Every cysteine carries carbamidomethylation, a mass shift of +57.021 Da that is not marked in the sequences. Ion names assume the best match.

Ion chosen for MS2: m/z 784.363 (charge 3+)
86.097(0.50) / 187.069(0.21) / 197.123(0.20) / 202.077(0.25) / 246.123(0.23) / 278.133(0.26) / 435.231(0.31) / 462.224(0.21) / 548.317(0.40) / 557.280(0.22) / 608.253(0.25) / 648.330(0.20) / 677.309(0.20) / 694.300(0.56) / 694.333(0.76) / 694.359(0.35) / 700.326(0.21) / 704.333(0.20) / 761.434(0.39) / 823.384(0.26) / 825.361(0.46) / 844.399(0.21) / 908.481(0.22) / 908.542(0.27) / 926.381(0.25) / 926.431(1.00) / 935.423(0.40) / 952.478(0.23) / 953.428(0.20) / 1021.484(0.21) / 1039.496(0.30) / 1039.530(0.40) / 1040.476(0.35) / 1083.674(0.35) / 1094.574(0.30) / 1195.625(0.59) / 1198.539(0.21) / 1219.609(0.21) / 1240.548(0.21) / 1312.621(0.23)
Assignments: 694.333 y5, 825.361 y6, 926.431 y7, 700.326 y11(2+), 1039.496 b9, 1312.621 b11, 677.309 y5-17, 935.423 b8-17, 1021.484 b9-18, 86.097 imm L/I
Peptide candidates:
- NSFLNYNVSCILTMPQYMR: 90%
Mods: only the fixed ones | Calculated monoisotopic mass: 2350.0908 Da | From protein: Histone acetyltransferase KAT7 (KAT7, O95251) | Location: 465-483 | Protein's organism: Homo sapiens | Residues the ladder does not order: N1-V8, C10-I11, P15-R19

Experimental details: The sample material stems from Homo sapiens. The sample: material: induced pluripotent stem cells; strain: 32R1-P32. Proteins were digested with trypsin. Acquisition was done on TripleTOF 5600.